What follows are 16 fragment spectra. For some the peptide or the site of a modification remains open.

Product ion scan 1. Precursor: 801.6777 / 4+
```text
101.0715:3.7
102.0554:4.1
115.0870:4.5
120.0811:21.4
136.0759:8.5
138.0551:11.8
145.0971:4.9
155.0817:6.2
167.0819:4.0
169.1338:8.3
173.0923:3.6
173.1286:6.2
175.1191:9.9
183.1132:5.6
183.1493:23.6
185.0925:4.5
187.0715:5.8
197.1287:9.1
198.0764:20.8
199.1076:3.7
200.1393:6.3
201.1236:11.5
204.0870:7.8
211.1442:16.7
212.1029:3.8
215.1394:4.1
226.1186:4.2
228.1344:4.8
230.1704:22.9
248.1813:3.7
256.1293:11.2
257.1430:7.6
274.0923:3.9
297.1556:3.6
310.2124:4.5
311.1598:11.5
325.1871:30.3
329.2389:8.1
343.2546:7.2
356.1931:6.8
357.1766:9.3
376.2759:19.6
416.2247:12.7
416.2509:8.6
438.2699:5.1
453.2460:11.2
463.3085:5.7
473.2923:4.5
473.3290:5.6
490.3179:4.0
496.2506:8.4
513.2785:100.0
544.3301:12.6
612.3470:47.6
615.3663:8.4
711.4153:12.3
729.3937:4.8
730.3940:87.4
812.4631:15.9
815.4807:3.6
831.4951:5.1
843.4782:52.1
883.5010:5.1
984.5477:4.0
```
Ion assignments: no assignments
Peptide call: unassigned

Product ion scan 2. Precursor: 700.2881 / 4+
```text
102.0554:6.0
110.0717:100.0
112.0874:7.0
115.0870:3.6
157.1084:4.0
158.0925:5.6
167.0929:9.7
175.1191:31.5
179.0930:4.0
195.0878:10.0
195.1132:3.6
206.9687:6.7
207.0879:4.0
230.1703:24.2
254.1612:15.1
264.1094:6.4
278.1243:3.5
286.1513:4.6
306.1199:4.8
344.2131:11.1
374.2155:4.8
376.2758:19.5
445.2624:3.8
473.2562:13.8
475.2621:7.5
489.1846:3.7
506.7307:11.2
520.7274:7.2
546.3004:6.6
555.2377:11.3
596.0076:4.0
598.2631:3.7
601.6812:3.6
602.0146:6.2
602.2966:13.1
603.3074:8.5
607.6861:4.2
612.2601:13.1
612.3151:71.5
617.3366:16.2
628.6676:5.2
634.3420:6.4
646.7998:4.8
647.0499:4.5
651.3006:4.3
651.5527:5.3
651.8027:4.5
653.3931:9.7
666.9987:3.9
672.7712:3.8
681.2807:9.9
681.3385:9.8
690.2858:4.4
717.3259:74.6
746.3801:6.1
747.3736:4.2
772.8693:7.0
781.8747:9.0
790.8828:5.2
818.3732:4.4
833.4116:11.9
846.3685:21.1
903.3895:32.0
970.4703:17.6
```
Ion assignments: 175.1191 [y(1)+ +R], 374.2155 [y(3)+ +AQ], 475.2621 [y(4)+ +T], 546.3004 [y(5)+ +A], 617.3366 [y(6)+ +A], 746.3801 [y(7)+ +E], 833.4116 [y(8)+ +S], 970.4703 [y(9)+ +H], 612.3151 [y(11)++ +PR], 344.2131 [b(1)+ +[TMT6plex]-N], 473.2562 [b(2)+ +E], 602.2966 [b(3)+ +E], 717.3259 [b(4)+ +D], 846.3685 [b(5)+ +E], 903.3895 [b(6)+ +G], 520.7274 [b(7)++ +H], 157.1084 [y(1)-H2O+], 158.0925 [y(1)-NH3+], 286.1513 [y(2)-NH3+], 603.3074 [y(11)-H2O++], 555.2377 [b(8)-H3PO4++], 612.2601 [b(9)-H3PO4++], 445.2624 [a(2)+], 818.3732 [a(5)+], 167.0929 [internal GH-CO], 195.0878 [internal GH], 254.1612 [internal PR], 102.0554 [immonium E], 110.0717 [immonium H], 112.0874 [immonium R-NH3], 230.1703 [intact tag], 747.3736 [y(7)+ 13C]
Peptide call: [TMT6plex]-NEEDEGHS[Phospho]NSS[Phospho]PRHSEAATAQR
Match probability: 90%
Could also be: [TMT6plex]-NEEDEGHSNS[Phospho]S[Phospho]PRHSEAATAQR (5%)
These differ only in where the modification sits.

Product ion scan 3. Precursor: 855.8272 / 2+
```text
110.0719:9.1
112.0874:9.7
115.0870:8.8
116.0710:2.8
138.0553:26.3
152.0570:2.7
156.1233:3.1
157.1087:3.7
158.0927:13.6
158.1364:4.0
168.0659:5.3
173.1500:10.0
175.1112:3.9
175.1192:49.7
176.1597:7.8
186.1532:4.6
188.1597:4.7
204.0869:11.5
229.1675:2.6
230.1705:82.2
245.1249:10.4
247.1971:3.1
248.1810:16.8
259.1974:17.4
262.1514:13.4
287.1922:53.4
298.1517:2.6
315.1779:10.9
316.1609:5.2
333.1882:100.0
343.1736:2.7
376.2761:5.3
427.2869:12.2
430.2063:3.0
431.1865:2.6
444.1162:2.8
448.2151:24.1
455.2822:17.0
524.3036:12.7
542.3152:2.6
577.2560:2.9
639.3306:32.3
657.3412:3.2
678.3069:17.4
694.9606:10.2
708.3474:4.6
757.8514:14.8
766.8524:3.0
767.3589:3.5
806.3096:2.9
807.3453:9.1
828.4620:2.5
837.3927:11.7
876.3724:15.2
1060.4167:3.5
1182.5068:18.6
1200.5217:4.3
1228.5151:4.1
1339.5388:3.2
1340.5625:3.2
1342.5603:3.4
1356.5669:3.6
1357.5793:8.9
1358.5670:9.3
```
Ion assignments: 175.1192 [y(1)+ +R], 262.1514 [y(2)+ +S], 333.1882 [y(3)+ +A], 448.2151 [y(4)+ +D], 577.2560 [y(5)+ +E], 678.3069 [y(6)+ +T], 807.3453 [y(7)+ +E], 287.1922 [b(1)+ +[TMT6plex]-G], 455.2822 [b(3)+ +PA], 157.1087 [y(1)-H2O+], 158.0927 [y(1)-NH3+], 245.1249 [y(2)-NH3+], 315.1779 [y(3)-H2O+], 316.1609 [y(3)-NH3+], 430.2063 [y(4)-H2O+], 431.1865 [y(4)-NH3+], 876.3724 [y(8)-H3PO4+], 524.3036 [b(4)-H3PO4+], 639.3306 [b(5)-H3PO4+], 259.1974 [a(1)+], 427.2869 [a(3)+], 112.0874 [immonium R-NH3], 230.1705 [intact tag]
Peptide call: [TMT6plex]-GPAS[Phospho]DS[Phospho]ETEDASR
Match probability: 99%
Could also be: n/a

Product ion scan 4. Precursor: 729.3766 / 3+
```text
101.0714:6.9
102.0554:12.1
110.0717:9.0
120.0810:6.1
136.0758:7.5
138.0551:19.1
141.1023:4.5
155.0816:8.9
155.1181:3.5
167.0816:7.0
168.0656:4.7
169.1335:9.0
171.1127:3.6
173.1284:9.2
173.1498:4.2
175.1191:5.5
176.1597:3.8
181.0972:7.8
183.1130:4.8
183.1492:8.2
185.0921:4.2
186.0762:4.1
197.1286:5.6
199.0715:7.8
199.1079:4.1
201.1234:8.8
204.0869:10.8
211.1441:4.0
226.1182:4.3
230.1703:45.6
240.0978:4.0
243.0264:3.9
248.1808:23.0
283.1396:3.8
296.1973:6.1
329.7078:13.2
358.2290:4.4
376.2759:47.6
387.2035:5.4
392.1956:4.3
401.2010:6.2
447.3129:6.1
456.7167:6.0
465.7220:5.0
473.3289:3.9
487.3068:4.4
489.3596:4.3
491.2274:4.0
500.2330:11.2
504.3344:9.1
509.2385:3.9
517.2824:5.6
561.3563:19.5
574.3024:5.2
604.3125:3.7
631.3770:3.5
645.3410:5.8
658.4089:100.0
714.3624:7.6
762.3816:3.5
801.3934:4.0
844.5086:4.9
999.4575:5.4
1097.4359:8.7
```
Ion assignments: no assignments
Peptide call: not identified

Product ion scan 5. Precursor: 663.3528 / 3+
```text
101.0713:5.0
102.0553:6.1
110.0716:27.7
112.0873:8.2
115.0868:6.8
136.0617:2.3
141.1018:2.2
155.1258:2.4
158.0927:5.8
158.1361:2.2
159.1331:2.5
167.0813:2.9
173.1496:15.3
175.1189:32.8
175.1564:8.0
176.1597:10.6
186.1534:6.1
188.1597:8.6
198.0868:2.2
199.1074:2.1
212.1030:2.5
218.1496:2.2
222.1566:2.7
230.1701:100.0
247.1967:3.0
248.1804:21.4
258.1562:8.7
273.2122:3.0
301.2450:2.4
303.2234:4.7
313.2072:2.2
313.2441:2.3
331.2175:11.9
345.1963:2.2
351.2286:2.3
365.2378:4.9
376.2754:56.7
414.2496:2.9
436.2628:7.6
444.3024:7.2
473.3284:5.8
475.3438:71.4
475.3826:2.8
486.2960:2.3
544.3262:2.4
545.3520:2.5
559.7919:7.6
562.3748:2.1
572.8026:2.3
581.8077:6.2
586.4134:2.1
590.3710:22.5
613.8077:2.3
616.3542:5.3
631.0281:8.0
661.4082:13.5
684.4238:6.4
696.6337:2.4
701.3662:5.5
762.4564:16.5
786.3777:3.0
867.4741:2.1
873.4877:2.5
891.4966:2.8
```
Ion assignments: 376.2754 [y(1)+ +K[TMT6plex]], 475.3438 [y(2)+ +V], 590.3710 [y(3)+ +D], 661.4082 [y(4)+ +A], 762.4564 [y(5)+ +T], 891.4966 [y(6)+ +E], 331.2175 [b(1)+ +[TMT6plex]-T], 444.3024 [b(2)+ +L], 545.3520 [b(3)+ +T], 351.2286 [b(4)++ +R], 613.8077 [b(8)++], 873.4877 [y(6)-H2O+], 684.4238 [b(4)-NH3+], 436.2628 [b(6)-H3PO4++], 303.2234 [a(1)+], 101.0713 [immonium Q], 102.0553 [immonium E], 112.0873 [immonium R-NH3], 230.1701 [intact tag]
Peptide call: [TMT6plex]-TLTRTS[Phospho]QETADVK[TMT6plex]
Match probability: 65%
Could also be: [TMT6plex]-TLTRT[Phospho]SQETADVK[TMT6plex] (30%)
These differ only in where the modification sits.

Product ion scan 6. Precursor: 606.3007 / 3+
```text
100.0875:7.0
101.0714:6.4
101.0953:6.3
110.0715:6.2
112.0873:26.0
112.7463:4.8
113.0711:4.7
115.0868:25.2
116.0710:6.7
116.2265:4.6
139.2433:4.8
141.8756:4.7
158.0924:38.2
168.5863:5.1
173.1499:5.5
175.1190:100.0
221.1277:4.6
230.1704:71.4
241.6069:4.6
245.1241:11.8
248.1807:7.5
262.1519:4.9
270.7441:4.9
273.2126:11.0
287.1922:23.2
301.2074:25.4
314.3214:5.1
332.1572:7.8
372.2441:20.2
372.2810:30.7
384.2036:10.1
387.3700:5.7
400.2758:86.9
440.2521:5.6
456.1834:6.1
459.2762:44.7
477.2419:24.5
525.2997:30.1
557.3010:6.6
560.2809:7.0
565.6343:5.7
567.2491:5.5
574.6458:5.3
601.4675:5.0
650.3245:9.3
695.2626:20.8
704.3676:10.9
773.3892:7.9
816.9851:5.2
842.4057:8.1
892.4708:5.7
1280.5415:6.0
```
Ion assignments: 175.1190 [y(1)+ +R], 262.1519 [y(2)+ +S], 477.2419 [y(5)+ +GAS], 704.3676 [y(7)+ +VQ], 301.2074 [b(1)+ +[TMT6plex]-A], 372.2441 [b(2)+ +A], 459.2762 [b(3)+ +S], 158.0924 [y(1)-NH3+], 245.1241 [y(2)-NH3+], 332.1572 [y(3)-NH3+], 773.3892 [y(8)-H3PO4+], 273.2126 [a(1)+], 101.0714 [immonium Q], 112.0873 [immonium R-NH3], 230.1704 [intact tag]
Peptide call: [TMT6plex]-AASPFRSS[Phospho]VQGASSR
Match probability: 75%
Could also be: [TMT6plex]-AASPFRS[Phospho]SVQGASSR (25%)
These differ only in where the modification sits.

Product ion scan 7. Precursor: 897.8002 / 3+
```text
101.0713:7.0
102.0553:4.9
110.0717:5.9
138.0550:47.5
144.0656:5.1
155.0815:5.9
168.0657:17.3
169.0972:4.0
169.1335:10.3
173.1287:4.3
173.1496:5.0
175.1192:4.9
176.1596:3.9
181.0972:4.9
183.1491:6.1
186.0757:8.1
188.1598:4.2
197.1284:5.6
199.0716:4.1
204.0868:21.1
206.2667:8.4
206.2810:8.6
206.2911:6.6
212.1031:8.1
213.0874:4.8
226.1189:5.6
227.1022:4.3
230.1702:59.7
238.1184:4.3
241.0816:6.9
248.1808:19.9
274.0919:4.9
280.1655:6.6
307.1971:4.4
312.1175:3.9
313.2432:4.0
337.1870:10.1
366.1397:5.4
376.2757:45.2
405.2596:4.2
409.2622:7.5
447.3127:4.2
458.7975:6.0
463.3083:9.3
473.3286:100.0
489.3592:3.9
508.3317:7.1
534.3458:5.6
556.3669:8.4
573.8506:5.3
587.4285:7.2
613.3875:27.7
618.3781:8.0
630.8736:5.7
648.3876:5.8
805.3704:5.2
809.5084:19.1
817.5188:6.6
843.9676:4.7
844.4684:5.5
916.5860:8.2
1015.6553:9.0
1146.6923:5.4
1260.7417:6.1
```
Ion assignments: 376.2757 [y(1)+ +K[TMT6plex]], 473.3286 [y(2)+ +P], 587.4285 [b(1)+ +[TMT6plex]-K[TMT6plex]], 817.5188 [b(3)+ +TE], 409.2622 [b(3)++], 916.5860 [b(4)+ +V], 458.7975 [b(4)++], 1015.6553 [b(5)+ +V], 508.3317 [b(5)++], 1146.6923 [b(6)+ +M], 573.8506 [b(6)++], 1260.7417 [b(7)+ +N], 630.8736 [b(7)++], 556.3669 [y(3)-H3PO4+], 613.3875 [y(4)-H3PO4+], 307.1971 [y(4)-H3PO4++], 809.5084 [y(6)-H3PO4+], 405.2596 [y(6)-H3PO4++], 843.9676 [b(11)-H3PO4++], 169.1335 [internal PV-CO], 197.1284 [internal PV], 101.0713 [immonium Q], 102.0553 [immonium E], 230.1702 [intact tag], 844.4684 [b(11)-H3PO4++ 13C]
Peptide call: [TMT6plex]-K[TMT6plex]TEVVMNSQQT[Phospho]PVGT[Phospho]PK[TMT6plex]
Match probability: 85%
Could also be: [TMT6plex]-K[TMT6plex]TEVVMNS[Phospho]QQTPVGT[Phospho]PK[TMT6plex] (10%)
These differ only in where the modification sits.

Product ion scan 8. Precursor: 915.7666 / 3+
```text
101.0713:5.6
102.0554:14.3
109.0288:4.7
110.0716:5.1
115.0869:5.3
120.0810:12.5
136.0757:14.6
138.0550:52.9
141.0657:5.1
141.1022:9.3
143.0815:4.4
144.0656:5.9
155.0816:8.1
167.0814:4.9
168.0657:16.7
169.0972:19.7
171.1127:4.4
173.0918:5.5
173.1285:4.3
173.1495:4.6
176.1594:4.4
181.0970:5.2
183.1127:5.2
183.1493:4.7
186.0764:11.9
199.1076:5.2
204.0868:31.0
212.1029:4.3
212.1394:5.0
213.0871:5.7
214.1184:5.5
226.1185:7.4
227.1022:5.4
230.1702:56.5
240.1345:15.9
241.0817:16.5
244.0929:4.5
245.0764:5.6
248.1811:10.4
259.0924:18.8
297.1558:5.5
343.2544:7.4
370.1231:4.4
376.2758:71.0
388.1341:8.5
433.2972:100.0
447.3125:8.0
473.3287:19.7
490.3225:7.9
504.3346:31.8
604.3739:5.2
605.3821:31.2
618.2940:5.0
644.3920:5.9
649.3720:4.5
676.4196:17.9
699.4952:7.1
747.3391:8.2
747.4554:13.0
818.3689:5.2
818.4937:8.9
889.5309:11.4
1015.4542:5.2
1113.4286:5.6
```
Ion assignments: 376.2758 [y(1)+ +K[TMT6plex]], 433.2972 [y(2)+ +G], 504.3346 [y(3)+ +A], 605.3821 [y(4)+ +T], 676.4196 [y(5)+ +A], 747.4554 [y(6)+ +A], 818.4937 [y(7)+ +A], 889.5309 [y(8)+ +A], 618.2940 [b(4)+], 747.3391 [b(5)+ +E], 818.3689 [b(6)+ +A], 1113.4286 [b(9)+ +S[Phospho]GA], 1015.4542 [b(9)-H3PO4+], 214.1184 [internal AAA], 370.1231 [internal EEE-H2O], 388.1341 [internal EEE], 102.0554 [immonium E], 230.1702 [intact tag]
Peptide call: [TMT6plex]-GDSEEAS[Phospho]GAEEEVGTVAAAATAGK[TMT6plex]
Match probability: 98%
Could also be: n/a

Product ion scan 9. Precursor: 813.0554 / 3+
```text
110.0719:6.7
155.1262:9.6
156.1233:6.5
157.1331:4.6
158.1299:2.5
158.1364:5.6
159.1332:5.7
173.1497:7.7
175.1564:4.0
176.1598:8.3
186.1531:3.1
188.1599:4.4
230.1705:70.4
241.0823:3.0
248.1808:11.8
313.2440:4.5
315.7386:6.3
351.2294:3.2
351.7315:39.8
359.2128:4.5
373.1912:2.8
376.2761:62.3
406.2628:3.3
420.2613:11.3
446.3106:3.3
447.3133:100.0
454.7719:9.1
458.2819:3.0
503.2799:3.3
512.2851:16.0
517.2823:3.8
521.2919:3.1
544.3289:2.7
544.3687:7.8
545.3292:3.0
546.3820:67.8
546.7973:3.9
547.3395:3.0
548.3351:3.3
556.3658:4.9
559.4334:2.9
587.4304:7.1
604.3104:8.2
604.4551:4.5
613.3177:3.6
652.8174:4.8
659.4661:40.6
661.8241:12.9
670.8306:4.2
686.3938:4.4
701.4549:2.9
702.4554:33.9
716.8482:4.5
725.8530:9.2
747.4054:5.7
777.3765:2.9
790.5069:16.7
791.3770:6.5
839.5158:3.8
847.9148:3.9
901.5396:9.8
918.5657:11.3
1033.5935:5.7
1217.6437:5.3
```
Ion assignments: 376.2761 [y(1)+ +K[TMT6plex]], 447.3133 [y(2)+ +A], 546.3820 [y(3)+ +V], 659.4661 [y(4)+ +L], 790.5069 [y(5)+ +M], 918.5657 [y(6)+ +Q], 1033.5935 [y(7)+ +D], 587.4304 [b(1)+ +[TMT6plex]-K[TMT6plex]], 702.4554 [b(2)+ +D], 351.7315 [b(2)++], 839.5158 [b(3)+ +H], 420.2613 [b(3)++], 901.5396 [y(6)-NH3+], 1217.6437 [y(9)-H3PO4+], 454.7719 [b(4)-H3PO4++], 512.2851 [b(5)-H3PO4++], 559.4334 [a(1)+], 373.1912 [internal QML], 110.0719 [immonium H], 230.1705 [intact tag]
Peptide call: [TMT6plex]-K[TMT6plex]DHS[Phospho]DS[Phospho]DDQMLVAK[TMT6plex] at M+1
Match probability: 99%
Could also be: n/a

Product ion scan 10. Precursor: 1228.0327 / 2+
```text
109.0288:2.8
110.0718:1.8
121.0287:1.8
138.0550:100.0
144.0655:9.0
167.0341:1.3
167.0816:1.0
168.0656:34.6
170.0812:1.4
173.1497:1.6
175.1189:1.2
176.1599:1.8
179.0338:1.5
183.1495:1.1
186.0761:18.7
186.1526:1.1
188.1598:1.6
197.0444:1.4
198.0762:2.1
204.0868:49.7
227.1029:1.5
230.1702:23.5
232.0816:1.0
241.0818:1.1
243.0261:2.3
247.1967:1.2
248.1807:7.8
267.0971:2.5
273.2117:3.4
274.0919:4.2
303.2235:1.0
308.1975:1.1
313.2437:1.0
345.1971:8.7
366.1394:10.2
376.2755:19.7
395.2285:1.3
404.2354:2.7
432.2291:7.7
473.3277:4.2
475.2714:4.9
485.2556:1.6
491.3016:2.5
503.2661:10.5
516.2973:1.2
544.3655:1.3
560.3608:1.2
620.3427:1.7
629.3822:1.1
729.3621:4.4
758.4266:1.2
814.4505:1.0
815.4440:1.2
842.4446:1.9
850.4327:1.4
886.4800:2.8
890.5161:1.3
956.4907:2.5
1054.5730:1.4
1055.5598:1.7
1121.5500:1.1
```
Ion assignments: 376.2755 [y(1)+ +K[TMT6plex]], 491.3016 [y(2)+ +D], 620.3427 [y(3)+ +E], 850.4327 [y(5)+ +TE], 345.1971 [b(1)+ +[TMT6plex]-D], 432.2291 [b(2)+ +S], 503.2661 [b(3)+ +A], 729.3621 [b(5)+ +PE], 842.4446 [b(6)+ +L], 956.4907 [b(7)+ +N], 1055.5598 [b(8)+ +V], 485.2556 [b(3)-H2O+], 404.2354 [a(2)+], 475.2714 [a(3)+], 814.4505 [a(6)+], 230.1702 [intact tag]
Peptide call: [TMT6plex]-DSAPELNVS[Phospho]S[Phospho]SETEEDK[TMT6plex]
Match probability: 35%
Could also be: [TMT6plex]-DSAPELNVS[Phospho]SS[Phospho]ETEEDK[TMT6plex] (30%); [TMT6plex]-DSAPELNVSS[Phospho]S[Phospho]ETEEDK[TMT6plex] (25%)
These differ only in where the modification sits.

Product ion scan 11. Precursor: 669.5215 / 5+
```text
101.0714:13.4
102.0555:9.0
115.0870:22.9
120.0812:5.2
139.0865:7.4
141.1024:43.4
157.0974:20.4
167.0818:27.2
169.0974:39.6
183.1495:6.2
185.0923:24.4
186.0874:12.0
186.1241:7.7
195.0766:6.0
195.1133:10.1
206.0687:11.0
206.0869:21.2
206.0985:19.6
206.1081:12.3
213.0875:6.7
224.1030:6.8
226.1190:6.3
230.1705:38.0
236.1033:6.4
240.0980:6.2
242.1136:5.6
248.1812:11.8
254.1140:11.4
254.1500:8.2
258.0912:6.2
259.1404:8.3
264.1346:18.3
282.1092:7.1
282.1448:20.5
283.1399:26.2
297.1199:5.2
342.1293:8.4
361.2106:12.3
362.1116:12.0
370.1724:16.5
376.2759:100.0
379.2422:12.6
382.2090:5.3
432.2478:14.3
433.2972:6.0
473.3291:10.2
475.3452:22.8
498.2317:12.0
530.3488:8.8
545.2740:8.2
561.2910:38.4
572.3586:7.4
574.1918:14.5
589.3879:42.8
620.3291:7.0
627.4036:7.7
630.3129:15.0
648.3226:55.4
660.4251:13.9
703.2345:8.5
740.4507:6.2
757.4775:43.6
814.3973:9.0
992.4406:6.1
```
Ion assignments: no assignments
Peptide call: not identified

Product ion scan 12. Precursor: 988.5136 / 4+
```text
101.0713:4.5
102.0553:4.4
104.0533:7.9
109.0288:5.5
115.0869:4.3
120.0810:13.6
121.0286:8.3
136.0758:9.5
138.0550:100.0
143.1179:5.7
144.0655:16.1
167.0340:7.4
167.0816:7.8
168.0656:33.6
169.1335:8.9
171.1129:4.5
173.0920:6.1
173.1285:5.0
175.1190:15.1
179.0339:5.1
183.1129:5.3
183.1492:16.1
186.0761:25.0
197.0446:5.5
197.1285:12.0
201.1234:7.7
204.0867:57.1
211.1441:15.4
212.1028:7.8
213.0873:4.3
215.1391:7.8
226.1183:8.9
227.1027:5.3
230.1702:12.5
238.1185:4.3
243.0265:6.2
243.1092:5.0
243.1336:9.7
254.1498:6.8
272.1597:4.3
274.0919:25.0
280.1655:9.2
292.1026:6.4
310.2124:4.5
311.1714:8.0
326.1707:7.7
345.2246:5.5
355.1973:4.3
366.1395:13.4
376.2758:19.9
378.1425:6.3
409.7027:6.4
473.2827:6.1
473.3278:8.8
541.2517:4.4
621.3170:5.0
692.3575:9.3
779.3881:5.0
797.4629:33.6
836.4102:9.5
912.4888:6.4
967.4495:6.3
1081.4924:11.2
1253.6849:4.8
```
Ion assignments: no assignments
Peptide call: unknown

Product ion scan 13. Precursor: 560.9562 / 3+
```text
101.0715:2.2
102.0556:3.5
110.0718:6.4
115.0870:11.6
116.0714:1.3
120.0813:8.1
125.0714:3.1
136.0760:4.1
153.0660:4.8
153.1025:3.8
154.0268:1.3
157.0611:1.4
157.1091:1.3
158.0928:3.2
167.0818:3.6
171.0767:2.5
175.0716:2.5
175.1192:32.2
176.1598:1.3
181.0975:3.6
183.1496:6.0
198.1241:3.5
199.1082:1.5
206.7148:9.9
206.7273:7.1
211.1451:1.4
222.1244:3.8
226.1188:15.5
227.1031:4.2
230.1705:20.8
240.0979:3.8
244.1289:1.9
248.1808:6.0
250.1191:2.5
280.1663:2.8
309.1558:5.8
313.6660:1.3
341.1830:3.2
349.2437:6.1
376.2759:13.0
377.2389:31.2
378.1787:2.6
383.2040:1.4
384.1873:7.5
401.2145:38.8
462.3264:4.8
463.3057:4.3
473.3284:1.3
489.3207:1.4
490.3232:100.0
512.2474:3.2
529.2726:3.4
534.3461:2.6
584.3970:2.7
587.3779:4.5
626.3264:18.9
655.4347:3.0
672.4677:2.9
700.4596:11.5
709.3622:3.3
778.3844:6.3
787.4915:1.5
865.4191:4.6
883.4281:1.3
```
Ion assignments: 175.1192 [y(1)+ +R], 401.2145 [y(3)+ +PE], 529.2726 [y(4)+ +Q], 626.3264 [y(5)+ +P], 313.6660 [y(5)++], 377.2389 [b(1)+ +[TMT6plex]-F], 490.3232 [b(2)+ +L], 587.3779 [b(3)+ +P], 700.4596 [b(4)+ +I], 787.4915 [b(5)+ +S], 157.1091 [y(1)-H2O+], 158.0928 [y(1)-NH3+], 383.2040 [y(3)-H2O+], 384.1873 [y(3)-NH3+], 512.2474 [y(4)-NH3+], 709.3622 [y(6)-H3PO4+], 883.4281 [y(8)-H3PO4+], 349.2437 [a(1)+], 462.3264 [a(2)+], 672.4677 [a(4)+], 157.0611 [internal SS-H2O], 175.0716 [internal SS], 183.1496 [internal LP-CO], 198.1241 [internal PQ-CO], 199.1082 [internal PE-CO], 211.1451 [internal LP], 226.1188 [internal PQ], 227.1031 [internal PE], 101.0715 [immonium Q], 102.0556 [immonium E], 120.0813 [immonium F], 230.1705 [intact tag]
Peptide call: [TMT6plex]-FLPISST[Phospho]PQPER
Match probability: 80%
Could also be: [TMT6plex]-FLPISS[Phospho]TPQPER (20%)
These differ only in where the modification sits.

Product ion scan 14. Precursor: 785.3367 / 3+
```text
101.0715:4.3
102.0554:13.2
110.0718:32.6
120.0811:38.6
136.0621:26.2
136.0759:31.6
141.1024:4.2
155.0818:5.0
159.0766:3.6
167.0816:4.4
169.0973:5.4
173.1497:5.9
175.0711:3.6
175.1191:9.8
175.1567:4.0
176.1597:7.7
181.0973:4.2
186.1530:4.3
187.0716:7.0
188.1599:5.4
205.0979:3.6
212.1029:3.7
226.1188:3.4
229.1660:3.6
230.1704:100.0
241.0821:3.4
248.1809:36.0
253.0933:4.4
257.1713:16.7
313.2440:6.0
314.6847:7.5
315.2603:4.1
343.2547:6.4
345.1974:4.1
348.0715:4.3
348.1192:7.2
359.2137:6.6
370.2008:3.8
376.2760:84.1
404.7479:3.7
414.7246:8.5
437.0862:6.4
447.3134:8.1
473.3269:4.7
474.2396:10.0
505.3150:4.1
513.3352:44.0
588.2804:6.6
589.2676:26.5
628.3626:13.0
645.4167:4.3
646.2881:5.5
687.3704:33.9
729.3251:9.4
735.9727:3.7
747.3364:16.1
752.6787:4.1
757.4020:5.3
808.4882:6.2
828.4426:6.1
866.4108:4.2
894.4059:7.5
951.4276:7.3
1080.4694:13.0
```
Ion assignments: no assignments
Peptide call: unassigned

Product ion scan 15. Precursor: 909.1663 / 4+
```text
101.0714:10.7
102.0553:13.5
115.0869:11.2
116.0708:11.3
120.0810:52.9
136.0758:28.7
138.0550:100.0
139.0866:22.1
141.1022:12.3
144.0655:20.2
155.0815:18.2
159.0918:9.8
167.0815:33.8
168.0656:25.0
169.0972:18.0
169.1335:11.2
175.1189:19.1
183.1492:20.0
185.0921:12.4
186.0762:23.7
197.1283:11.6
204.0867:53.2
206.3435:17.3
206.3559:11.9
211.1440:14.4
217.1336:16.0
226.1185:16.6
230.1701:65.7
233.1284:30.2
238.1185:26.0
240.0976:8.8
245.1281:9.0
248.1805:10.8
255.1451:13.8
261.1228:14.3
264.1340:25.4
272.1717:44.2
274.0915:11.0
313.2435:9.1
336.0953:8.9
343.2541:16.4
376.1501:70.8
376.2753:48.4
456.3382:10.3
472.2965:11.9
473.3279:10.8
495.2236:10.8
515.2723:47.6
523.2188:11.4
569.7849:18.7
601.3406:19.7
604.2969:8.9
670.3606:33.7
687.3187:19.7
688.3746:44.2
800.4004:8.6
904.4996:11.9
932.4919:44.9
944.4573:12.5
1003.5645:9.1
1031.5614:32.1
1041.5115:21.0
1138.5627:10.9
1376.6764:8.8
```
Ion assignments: 175.1189 [y(1)+ +R], 272.1717 [y(2)+ +P], 515.2723 [y(4)+ +GW], 687.3187 [y(6)+ +GD], 800.4004 [y(7)+ +I], 944.4573 [y(9)+ +GS], 1041.5115 [y(10)+ +P], 1138.5627 [y(11)+ +P], 569.7849 [y(11)++], 343.2541 [b(1)+ +[TMT6plex]-L], 472.2965 [b(2)+ +E], 601.3406 [b(3)+ +E], 688.3746 [b(4)+ +S], 932.4919 [b(6)+ +PF], 1031.5614 [b(7)+ +V], 255.1451 [y(2)-NH3+], 604.2969 [y(12)-H3PO4++], 670.3606 [b(4)-H2O+], 904.4996 [a(6)+], 1003.5645 [a(7)+], 336.0953 [internal PAS[Phospho]], 376.1501 [internal PYD], 523.2188 [internal PYDF], 102.0553 [immonium E], 120.0810 [immonium F], 136.0758 [immonium Y], 159.0918 [immonium W], 230.1701 [intact tag]
Peptide call: [TMT6plex]-LEESPFVPYDFMNSSTSPAS[Phospho]PPGSIGDGWPR
Match probability: 55%
Could also be: [TMT6plex]-LEESPFVPYDFMNSSTS[Phospho]PASPPGSIGDGWPR (20%); [TMT6plex]-LEESPFVPYDFMNSS[Phospho]TSPASPPGSIGDGWPR (5%); [TMT6plex]-LEESPFVPYDFMNS[Phospho]STSPASPPGSIGDGWPR (5%)
These differ only in where the modification sits.

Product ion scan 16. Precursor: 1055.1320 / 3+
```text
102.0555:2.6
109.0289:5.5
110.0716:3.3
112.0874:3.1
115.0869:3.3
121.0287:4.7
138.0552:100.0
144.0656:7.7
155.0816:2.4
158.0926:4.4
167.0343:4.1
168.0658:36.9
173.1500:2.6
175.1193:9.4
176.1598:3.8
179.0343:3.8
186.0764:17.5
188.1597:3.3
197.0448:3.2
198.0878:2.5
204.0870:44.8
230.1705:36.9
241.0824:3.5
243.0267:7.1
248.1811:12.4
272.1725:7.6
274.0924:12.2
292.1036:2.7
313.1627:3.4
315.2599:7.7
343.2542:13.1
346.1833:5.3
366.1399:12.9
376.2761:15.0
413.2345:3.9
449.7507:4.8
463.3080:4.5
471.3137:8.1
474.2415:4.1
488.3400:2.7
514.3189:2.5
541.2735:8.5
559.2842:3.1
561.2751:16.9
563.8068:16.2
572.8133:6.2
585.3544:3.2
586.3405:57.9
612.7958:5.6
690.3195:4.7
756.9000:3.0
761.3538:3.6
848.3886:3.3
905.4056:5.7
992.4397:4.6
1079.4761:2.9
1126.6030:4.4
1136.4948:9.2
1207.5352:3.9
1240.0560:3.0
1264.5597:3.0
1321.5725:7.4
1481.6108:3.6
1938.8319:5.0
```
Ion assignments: no assignments
Peptide call: no reliable match

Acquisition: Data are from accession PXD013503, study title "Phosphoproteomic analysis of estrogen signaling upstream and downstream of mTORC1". Origin (species): Homo sapiens. The instrument in this experiment was Q Exactive.